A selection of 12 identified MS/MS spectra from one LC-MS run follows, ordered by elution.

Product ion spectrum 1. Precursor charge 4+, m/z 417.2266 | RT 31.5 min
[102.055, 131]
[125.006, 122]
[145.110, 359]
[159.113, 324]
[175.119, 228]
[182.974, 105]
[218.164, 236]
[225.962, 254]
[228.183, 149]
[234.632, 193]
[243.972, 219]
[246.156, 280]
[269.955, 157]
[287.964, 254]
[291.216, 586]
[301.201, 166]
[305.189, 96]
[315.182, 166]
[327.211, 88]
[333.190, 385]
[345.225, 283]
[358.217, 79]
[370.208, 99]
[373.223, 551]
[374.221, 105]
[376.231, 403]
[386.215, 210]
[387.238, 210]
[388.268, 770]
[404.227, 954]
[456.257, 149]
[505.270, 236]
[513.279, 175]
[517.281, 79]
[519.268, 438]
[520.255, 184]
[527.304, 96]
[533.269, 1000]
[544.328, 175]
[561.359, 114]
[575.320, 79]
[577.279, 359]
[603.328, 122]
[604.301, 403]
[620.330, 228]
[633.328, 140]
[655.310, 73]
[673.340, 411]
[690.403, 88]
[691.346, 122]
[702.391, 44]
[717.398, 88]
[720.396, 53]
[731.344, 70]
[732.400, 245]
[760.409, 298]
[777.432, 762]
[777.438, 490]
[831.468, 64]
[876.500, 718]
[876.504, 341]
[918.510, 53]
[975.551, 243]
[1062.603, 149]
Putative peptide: (itraq4)-TSAEASVVSENK(itraq4)R 99%
Monoisotopic mass: 1664.8937 Da | Protein: Acetyl-coenzyme A carboxylase carboxyl transferase subunit beta (accD, A0A2W1KC58) | Stretches of unproven order: N11-K12
Peak identities: {"imm(E)": 102.055, "whole tag": 145.110, "y1": 175.119, "a1": 218.164, "b1": 246.156, "b2-H2O": 315.182, "b2": 333.190, "a3": 376.231, "b3-H2O": 386.215, "b3": 404.227, "b4": 533.269, "y3-NH3": 544.328, "y3": 561.359, "b5": 604.301, "y4": 690.403, "b6": 691.346, "y5-NH3": 760.409, "y5": 777.432, "y6": 876.500, "y8": 1062.603}

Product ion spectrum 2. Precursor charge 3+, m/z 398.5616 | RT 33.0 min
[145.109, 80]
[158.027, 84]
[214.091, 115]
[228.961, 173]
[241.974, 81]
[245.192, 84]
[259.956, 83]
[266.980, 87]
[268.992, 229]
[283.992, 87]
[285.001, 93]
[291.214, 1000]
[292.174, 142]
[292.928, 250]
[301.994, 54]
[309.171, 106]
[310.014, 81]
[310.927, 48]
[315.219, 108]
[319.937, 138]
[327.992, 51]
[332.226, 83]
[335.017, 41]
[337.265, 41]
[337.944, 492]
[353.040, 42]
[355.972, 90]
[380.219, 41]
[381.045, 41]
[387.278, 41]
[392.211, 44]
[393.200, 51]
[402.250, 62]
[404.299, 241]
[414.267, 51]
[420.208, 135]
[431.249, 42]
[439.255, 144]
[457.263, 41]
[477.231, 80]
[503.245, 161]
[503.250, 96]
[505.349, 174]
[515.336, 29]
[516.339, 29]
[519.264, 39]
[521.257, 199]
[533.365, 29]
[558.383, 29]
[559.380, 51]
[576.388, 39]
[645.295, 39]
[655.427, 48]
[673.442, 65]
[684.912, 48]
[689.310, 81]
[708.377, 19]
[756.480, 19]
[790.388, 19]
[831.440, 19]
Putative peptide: (itraq4)-M(ox)QTPATIK(itraq4) 99%
Monoisotopic mass: 1192.6729 Da | Protein: Probable inorganic carbon transporter subunit DabA (dabA, B5ERS0) | Stretches of unproven order: M1-Q2
Peak identities: {"whole tag": 145.109, "y1": 291.214, "y2-NH3": 387.278, "a2": 392.211, "y2": 404.299, "b2": 420.208, "b3-H2O": 503.245, "y3": 505.349, "b3": 521.257, "y4-H2O": 558.383, "y4": 576.388, "y5-H2O": 655.427, "y5": 673.442, "y6-H2O": 756.480, "b6": 790.388}

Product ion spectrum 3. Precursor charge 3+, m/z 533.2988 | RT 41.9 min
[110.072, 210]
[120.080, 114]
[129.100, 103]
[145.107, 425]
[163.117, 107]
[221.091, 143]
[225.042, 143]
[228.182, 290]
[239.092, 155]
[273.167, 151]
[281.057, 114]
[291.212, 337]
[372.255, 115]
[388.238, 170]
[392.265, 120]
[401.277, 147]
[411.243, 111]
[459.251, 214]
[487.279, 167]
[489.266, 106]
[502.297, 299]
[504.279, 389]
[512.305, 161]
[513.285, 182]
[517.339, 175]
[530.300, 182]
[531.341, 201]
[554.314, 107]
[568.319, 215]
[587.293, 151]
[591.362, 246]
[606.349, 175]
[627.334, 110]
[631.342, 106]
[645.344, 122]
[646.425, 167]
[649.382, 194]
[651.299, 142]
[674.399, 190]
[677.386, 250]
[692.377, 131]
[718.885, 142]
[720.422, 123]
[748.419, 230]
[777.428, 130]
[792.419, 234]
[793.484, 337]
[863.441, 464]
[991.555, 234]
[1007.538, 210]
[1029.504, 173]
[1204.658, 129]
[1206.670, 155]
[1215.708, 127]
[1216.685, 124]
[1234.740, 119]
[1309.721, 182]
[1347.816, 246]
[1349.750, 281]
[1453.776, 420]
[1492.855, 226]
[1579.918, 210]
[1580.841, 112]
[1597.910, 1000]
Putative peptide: (itraq4)-AGK(itraq4)EFADK(itraq4)VNS 90%
Monoisotopic mass: 1596.8837 Da | Protein: HU family DNA-binding protein (DN052_08185, A0A2W1KPF1) | Stretches of unproven order: A1-G2, K3-E4, A6-D7, K8-N10
Peak identities: {"imm(F)": 120.080, "b2": 273.167, "b5++": 411.243, "b7++": 504.279, "y4": 591.362, "b4": 674.399, "y6": 777.428, "b7": 1007.538, "b10": 1492.855}

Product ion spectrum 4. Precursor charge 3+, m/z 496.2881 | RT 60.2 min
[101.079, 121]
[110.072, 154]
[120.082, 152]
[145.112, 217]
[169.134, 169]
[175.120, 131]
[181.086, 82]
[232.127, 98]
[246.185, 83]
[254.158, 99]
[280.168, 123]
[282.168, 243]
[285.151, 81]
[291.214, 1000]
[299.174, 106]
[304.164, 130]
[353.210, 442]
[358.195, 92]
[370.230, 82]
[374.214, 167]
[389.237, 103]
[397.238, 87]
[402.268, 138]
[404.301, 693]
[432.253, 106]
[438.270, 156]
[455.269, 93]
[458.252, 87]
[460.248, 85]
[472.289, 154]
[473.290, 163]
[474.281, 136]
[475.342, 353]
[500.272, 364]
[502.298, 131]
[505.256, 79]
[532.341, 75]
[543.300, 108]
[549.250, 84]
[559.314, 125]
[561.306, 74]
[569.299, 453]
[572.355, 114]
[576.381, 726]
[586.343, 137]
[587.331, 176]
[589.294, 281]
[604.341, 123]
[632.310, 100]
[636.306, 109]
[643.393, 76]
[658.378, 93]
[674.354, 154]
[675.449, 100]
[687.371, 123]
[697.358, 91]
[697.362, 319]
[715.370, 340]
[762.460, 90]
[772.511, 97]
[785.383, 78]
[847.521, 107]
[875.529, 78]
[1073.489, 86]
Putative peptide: (itraq4)-HAFSQPVTALK(itraq4) 99%
Monoisotopic mass: 1485.8547 Da | Protein: Glutamate synthase large subunit (DN052_03995, A0A2W1KSB4) | Stretches of unproven order: S4-Q5
Peak identities: {"imm(H)": 110.072, "imm(F)": 120.082, "b1": 282.168, "b4-H2O++": 285.151, "y1": 291.214, "b2": 353.210, "y2": 404.301, "y3": 475.342, "b3": 500.272, "y9-NH3++": 559.314, "b4-H2O": 569.299, "y4": 576.381, "y5": 675.449, "a5": 687.371, "b5-H2O": 697.358, "b5": 715.370, "y6": 772.511}

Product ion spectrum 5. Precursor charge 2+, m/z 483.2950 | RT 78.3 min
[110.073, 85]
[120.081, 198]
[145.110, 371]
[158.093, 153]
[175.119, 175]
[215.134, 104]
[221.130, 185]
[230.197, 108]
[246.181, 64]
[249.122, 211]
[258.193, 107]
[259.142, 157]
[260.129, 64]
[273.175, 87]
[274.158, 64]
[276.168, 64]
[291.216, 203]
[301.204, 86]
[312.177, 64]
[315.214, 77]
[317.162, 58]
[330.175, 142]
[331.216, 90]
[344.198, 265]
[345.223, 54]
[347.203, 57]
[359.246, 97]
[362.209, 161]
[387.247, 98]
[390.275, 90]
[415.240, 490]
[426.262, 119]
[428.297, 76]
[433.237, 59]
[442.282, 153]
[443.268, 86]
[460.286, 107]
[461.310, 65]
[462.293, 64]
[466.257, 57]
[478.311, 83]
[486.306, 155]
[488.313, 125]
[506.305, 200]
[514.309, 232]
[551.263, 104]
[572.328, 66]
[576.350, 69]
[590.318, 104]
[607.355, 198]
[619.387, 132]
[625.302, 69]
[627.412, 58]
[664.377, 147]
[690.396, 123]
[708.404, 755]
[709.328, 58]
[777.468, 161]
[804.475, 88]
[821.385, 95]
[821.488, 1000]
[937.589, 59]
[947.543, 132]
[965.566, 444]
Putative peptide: (itraq4)-ITFLATR 99%
Monoisotopic mass: 964.5828 Da | Protein: Succinate--CoA ligase [ADP-forming] subunit beta (sucC, B5EMG2) | Stretches of unproven order: none
Peak identities: {"imm(F)": 120.081, "whole tag": 145.110, "y1-NH3": 158.093, "y1": 175.119, "a1": 230.197, "b1": 258.193, "y2-NH3": 259.142, "y2": 276.168, "y3-NH3": 330.175, "TFL-H2O internal": 344.198, "y3": 347.203, "b2": 359.246, "TFL internal": 362.209, "y4-H2O": 442.282, "y4-NH3": 443.268, "y4": 460.286, "a3": 478.311, "b3": 506.305, "y5": 607.355, "b4": 619.387, "y6-H2O": 690.396, "y6": 708.404}

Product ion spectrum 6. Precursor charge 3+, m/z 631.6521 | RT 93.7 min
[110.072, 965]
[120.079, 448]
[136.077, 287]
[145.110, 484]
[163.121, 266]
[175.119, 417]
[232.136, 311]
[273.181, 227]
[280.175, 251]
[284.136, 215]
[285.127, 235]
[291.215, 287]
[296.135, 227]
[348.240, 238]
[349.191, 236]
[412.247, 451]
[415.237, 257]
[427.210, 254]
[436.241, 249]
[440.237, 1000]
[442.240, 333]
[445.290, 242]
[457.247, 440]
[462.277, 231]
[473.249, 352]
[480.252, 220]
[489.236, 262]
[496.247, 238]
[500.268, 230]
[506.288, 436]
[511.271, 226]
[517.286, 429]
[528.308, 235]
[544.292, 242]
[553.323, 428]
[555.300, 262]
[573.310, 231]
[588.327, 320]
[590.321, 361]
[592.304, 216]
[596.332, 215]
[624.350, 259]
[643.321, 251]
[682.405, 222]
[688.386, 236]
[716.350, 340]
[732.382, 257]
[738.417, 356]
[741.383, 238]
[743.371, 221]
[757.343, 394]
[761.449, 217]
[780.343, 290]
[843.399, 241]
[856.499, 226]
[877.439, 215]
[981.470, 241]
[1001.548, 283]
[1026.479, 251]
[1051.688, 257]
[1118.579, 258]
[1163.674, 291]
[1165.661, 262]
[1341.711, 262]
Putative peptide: (itraq4)-SAHIALIC(mmts)YVDGERR 90%
Monoisotopic mass: 1891.9519 Da | Protein: Large ribosomal subunit protein uL2 (rplB, B5ELY2) | Stretches of unproven order: S1-H3, L6-C8, Y9-D11, G12-R14
Peak identities: {"imm(H)": 110.072, "imm(Y)": 136.077, "whole tag": 145.110, "y1": 175.119, "a3": 412.247, "b3": 440.237, "b8++": 500.268, "y4": 517.286, "b4": 553.323, "b5": 624.350}

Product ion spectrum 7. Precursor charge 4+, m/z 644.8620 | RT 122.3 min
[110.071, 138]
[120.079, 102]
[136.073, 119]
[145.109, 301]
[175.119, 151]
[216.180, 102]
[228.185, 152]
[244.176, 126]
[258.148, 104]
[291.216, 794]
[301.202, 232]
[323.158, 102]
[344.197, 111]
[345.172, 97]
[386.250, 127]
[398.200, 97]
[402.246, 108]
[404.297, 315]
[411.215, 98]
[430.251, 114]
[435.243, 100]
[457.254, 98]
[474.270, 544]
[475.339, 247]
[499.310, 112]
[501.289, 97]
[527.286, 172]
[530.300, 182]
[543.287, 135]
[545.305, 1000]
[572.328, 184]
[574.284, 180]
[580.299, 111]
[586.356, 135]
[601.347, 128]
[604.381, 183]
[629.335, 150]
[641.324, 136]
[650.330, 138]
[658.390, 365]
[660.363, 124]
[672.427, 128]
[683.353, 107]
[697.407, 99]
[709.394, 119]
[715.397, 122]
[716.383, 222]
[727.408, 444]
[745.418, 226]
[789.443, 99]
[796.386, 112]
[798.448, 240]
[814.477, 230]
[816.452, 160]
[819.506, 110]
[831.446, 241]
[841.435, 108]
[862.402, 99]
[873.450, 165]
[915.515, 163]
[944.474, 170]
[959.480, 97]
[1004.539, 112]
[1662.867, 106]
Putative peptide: (itraq4)-VTEAISAVENAAK(itraq4)GEDVEAIK(itraq4) 99%
Monoisotopic mass: 2575.4070 Da | Protein: Chaperone protein DnaK (dnaK, B5ENA3) | Stretches of unproven order: T2-E3, E9-K13, G14-V17
Peak identities: {"whole tag": 145.109, "a1": 216.180, "b1": 244.176, "y1": 291.216, "y2": 404.297, "b3": 474.270, "y3": 475.339, "b4-H2O": 527.286, "b4": 545.305, "y4": 604.381, "b5": 658.390, "b6-H2O": 727.408, "b6": 745.418, "b7-H2O": 798.448, "b7": 816.452, "y13++": 831.446, "b8": 915.515, "y8": 1004.539}

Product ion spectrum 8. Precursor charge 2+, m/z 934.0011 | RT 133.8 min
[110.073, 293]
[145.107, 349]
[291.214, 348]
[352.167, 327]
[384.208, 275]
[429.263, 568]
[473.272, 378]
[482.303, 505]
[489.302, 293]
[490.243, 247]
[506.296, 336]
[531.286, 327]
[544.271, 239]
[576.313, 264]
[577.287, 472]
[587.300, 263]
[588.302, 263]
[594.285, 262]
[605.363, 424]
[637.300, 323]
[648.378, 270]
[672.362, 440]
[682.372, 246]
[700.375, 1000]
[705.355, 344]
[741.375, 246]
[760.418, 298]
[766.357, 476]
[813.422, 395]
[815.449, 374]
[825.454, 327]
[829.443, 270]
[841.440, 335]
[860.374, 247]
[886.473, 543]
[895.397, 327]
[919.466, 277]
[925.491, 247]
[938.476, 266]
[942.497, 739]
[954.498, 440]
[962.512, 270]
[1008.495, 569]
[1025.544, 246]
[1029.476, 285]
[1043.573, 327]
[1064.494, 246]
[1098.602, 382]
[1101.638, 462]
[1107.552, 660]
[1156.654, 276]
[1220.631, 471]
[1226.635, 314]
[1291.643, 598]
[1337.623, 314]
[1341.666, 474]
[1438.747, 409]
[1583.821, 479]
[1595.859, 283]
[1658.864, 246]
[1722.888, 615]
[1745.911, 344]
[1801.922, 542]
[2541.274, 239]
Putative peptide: (itraq4)-GLNFAIVLEGQDAYGR 90%
Monoisotopic mass: 1865.9757 Da | Protein: Polyphosphate kinase (ppk, B7JBX8) | Stretches of unproven order: G1-N3, G10-R16
Peak identities: {"b3": 429.263, "y7": 766.357, "y8": 895.397, "precursor-NH3++": 925.491, "y9": 1008.495, "b9": 1101.638, "y10": 1107.552, "y11": 1220.631, "y12": 1291.643, "y13": 1438.747}

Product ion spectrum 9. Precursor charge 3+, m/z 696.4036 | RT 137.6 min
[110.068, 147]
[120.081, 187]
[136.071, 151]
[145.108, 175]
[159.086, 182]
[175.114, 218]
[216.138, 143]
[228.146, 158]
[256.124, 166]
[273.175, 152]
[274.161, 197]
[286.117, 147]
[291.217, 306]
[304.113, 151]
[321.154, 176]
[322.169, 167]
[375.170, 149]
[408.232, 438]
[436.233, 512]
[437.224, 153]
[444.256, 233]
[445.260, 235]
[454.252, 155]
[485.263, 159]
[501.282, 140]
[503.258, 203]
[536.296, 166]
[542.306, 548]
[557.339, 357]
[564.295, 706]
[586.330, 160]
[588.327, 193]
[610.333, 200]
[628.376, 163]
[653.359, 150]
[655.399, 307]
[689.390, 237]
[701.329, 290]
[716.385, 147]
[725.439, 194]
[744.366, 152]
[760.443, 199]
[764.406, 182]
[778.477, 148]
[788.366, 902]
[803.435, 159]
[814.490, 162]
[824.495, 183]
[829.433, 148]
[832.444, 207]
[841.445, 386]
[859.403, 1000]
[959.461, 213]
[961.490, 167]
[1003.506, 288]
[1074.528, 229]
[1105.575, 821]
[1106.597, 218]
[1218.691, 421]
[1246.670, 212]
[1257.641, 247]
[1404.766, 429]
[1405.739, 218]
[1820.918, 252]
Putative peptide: (itraq4)-ELGIPAVVGTDLATTTLK(itraq4) 90%
Monoisotopic mass: 2086.2129 Da | Protein: Phosphoenolpyruvate synthase (DN052_00360, A0A2W1KGQ2) | Stretches of unproven order: E1-G3, P5-A6, V8-L12, A13-L17
Peak identities: {"whole tag": 145.108, "y1": 291.217, "b3": 444.256, "b4": 557.339, "b6": 725.439, "y6": 778.477, "b7": 824.495}

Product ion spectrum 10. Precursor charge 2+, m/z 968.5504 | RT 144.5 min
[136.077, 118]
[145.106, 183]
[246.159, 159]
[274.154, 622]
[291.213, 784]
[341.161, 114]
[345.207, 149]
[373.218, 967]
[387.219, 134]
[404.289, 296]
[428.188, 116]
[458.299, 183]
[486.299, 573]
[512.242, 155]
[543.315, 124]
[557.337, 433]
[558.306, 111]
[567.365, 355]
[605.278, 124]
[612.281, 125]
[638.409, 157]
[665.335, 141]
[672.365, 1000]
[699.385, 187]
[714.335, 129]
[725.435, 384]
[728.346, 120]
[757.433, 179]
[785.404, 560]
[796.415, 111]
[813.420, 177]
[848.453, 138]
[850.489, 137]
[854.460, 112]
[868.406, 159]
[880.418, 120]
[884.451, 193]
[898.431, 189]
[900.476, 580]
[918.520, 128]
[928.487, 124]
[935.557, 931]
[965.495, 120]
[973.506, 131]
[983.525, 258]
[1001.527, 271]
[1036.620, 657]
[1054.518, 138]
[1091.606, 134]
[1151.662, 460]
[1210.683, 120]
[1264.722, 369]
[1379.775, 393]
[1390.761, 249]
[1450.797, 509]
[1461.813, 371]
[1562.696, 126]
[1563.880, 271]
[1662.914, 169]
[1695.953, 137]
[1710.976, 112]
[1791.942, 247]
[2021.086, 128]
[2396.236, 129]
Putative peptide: (itraq4)-EVIADLDTPLSAYLK(itraq4) 99%
Monoisotopic mass: 1935.0808 Da | Protein: Anthranilate synthase component 1 (trpE, A0A2W1KCS2) | Stretches of unproven order: P9-L10, Y13-L14
Peak identities: {"imm(Y)": 136.077, "a1": 246.159, "b1": 274.154, "y1": 291.213, "b2": 373.218, "b3": 486.299, "b4": 557.337, "y3": 567.365, "y4": 638.409, "b5": 672.365, "y5": 725.435, "b7": 900.476, "y7": 935.557, "b8-H2O": 983.525, "b8": 1001.527, "y8": 1036.620, "y9": 1151.662, "y10": 1264.722, "y11": 1379.775, "y12": 1450.797, "y13": 1563.880, "y14": 1662.914}

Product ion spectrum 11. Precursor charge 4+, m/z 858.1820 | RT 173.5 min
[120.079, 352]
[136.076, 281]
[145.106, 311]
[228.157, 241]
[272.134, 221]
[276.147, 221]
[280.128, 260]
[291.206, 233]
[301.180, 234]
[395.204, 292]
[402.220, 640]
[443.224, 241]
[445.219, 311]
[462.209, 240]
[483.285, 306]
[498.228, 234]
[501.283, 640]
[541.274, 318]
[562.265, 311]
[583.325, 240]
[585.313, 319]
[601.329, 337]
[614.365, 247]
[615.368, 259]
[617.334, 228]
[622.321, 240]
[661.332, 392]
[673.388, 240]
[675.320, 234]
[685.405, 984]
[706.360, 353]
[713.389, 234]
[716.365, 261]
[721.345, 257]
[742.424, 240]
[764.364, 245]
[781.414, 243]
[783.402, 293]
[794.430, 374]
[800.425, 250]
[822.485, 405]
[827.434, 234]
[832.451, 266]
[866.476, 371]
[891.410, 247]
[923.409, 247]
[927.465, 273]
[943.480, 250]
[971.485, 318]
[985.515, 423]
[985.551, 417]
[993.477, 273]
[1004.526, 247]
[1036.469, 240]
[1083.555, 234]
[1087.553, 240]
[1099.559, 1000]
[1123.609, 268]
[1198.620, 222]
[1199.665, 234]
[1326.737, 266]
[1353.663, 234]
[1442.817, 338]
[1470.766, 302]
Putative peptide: (itraq4)-AADVLAHYITDGVVDGSFQVQPLLDSHFDR 90%
Monoisotopic mass: 3428.7123 Da | Protein: ATP-dependent helicase (DN052_08430, A0A2W1KFY6) | Stretches of unproven order: A1-D3, H7-Y8, I9-T10, D11-V13, V14-Q21, P22-L23, L24-R30
Peak identities: {"imm(F)": 120.079, "imm(Y)": 136.076, "y2-H2O": 272.134, "b3": 402.220, "y7++": 445.219, "b4": 501.283, "y9-H2O++": 541.274, "b5": 614.365, "b6": 685.405, "y17-H2O++": 971.485, "b8": 985.515, "y9": 1099.559, "b10": 1199.665, "b13": 1470.766}

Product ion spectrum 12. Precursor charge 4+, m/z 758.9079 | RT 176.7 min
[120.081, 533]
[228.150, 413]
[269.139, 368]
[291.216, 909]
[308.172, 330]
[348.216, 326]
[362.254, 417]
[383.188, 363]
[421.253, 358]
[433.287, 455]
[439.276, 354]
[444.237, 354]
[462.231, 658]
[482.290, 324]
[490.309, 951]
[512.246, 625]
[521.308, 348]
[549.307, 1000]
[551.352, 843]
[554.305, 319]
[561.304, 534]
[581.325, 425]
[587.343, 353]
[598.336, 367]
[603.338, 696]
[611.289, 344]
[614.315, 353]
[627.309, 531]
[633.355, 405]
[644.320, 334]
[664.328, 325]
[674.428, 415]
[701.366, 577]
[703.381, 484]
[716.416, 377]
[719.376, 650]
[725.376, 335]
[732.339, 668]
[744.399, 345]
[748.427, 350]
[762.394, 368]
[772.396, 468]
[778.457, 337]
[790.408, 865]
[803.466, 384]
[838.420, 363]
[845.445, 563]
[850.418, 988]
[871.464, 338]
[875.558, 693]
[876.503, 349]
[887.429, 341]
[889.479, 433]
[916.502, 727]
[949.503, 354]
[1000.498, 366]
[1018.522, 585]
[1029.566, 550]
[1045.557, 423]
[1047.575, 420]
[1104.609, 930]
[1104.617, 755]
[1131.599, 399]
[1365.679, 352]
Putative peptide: (itraq4)-YIQPGM(ox)VVGVGTGSTTNFFIEALGAAK(itraq4) 85% / something else 15%
Monoisotopic mass: 3031.5932 Da | Protein: Ribose-5-phosphate isomerase A (rpiA, B5ENJ5) | Stretches of unproven order: P4-G5, V8-I20, A22-L23
Peak identities: {"imm(F)": 120.081, "y1": 291.216, "b1": 308.172, "y2": 362.254, "b2": 421.253, "y3": 433.287, "y4": 490.309, "a3": 521.308, "b3": 549.307, "y6": 674.428, "b5": 703.381, "y7": 803.466, "b6": 850.418, "b7": 949.503}

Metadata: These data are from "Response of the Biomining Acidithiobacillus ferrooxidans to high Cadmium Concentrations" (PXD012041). Organism of origin: Acidithiobacillus ferrooxidans ATCC 53993. Conditions of this sample: strain: ATCC 53993; material: cells; itraq mix: control (114), adapted to 100 mM CdSO4 (115), 60 min shock in 75 mM CdSO4 (116). Proteolysis: trypsin. MS instrument: TripleTOF 5600.